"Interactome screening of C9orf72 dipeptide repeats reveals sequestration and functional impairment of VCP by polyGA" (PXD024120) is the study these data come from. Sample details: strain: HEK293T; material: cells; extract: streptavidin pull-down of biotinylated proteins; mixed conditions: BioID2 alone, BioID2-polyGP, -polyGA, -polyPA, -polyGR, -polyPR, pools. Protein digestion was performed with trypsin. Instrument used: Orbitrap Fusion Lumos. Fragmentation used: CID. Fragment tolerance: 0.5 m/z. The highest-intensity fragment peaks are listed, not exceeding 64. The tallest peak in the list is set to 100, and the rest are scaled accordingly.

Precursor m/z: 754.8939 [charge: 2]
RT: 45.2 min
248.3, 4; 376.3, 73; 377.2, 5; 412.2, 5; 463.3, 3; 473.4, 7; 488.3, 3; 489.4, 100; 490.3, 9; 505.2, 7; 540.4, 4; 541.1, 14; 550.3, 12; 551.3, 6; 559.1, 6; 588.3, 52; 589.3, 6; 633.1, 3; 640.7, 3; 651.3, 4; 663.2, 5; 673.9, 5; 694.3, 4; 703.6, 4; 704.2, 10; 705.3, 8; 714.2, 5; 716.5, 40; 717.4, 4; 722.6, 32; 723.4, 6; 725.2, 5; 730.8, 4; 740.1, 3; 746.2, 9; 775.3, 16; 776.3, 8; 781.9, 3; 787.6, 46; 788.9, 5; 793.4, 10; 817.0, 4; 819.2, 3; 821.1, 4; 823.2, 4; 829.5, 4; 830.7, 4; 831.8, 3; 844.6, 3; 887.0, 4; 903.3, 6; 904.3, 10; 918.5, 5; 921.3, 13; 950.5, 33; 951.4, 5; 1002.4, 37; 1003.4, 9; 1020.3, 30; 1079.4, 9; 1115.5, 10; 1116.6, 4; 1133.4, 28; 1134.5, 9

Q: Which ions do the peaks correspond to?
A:
m/z 376.3: y1 +K[TMT6plex]
m/z 489.4: y2 +I
m/z 588.3: y3 +V
m/z 716.5: y4 +Q
m/z 787.6: y5 +A
m/z 950.5: y6 +Y
m/z 1079.4: y7 +E
m/z 540.4: y7++
m/z 559.1: b5
m/z 793.4: b7 +YA
m/z 921.3: b8 +Q
m/z 1020.3: b9 +V
m/z 1133.4: b10 +I
m/z 412.2: b4-H2O
m/z 541.1: b5-H2O
m/z 704.2: b6-H2O
m/z 775.3: b7-H2O
m/z 903.3: b8-H2O
m/z 904.3: b8-NH3
m/z 1002.4: b9-H2O
m/z 1115.5: b10-H2O
m/z 746.2: p-H2O++
m/z 377.2: y1 13C
m/z 490.3: y2 13C
m/z 589.3: y3 13C
m/z 717.4: y4 13C
m/z 951.4: y6 13C
m/z 1134.5: b10 13C

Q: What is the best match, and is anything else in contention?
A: EDGQEYAQVIK[TMT6plex]
Match confidence: high
Alternatives: none close

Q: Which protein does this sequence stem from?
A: Eukaryotic translation initiation factor 1A, Y-chromosomal (EIF1AY, O14602), residues 30 to 40 (shared; other genes: 1).

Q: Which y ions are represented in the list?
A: y1, y2, y3, y4, y5, y6 and y7.